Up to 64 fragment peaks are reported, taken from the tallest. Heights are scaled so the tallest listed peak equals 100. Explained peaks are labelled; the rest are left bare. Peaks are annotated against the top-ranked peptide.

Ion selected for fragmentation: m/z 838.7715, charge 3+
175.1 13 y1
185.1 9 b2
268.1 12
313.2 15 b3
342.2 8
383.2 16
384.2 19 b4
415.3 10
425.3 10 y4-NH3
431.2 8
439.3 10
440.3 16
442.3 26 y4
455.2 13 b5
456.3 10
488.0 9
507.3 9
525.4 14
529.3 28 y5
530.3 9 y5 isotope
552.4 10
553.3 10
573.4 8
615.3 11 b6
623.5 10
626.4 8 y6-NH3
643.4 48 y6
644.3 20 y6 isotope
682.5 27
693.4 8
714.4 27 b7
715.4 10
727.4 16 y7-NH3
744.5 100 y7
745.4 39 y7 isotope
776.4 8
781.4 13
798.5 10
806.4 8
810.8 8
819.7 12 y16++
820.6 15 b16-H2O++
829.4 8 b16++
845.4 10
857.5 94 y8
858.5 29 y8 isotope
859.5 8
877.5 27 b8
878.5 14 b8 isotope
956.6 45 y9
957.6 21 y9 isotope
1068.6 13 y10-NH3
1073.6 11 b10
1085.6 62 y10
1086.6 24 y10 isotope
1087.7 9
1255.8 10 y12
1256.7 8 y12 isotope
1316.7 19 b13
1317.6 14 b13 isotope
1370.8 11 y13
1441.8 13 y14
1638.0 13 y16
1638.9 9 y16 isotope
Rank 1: ALQAAC[Carbamidomethyl]VYPVAN[Deamidated]GIEVLTNSPAVR
Match probability: 95%
Not ruled out: none found
Modifications: carbamidomethylation on C6 and deamidation on N12
Theoretical neutral mass: 2513.2948 Da
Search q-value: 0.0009
Order not fixed by the main ion series: A1-L2, P9-V10, P21-V23

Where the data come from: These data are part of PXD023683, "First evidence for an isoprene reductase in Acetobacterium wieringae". Experimental condition: organism: enrichment culture (Acetobacterium wieringae and Comamonas sp.); material: cells; medium: H2/bicarbonate minimal medium; treatment: isoprene; time: 10 days. Digested with trypsin. Fragment spectra were generated by HCD and measured on Orbitrap Fusion Lumos. Low-resolution MS/MS; allow 0.5 m/z on fragment masses.